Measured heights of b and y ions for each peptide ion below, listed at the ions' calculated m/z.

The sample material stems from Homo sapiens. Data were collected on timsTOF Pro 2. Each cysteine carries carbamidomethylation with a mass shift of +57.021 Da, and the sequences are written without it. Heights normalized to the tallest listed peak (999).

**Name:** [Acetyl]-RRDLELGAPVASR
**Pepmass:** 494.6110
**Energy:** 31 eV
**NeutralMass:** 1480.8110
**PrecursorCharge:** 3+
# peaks
385.730, 916 [y8 2+] / 450.251, 733 [y9 2+] / 529.309, 999 [y5] / 583.331, 400 [b4] / 657.368, 366 [y7] / 770.452, 882 [y8] / 882.479, 916 [b7] / 899.495, 733 [y9]

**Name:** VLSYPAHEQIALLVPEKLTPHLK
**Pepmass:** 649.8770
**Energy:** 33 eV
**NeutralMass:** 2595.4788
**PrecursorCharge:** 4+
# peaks
397.256, 207 [y3] / 494.309, 189 [y4] / 531.819, 999 [y9 2+] / 708.440, 471 [y6] / 768.404, 528 [b7] / 965.578, 471 [y8] / 1062.631, 207 [y9] / 1067.623, 189 [y19 2+]
1161.699, 452 [y10]

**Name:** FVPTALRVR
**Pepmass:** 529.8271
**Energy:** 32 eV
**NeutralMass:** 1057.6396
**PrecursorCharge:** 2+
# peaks
543.373, 260 [y4] / 614.410, 999 [y5] / 715.457, 519 [y6] / 812.510, 500 [y7] / 911.578, 220 [y8]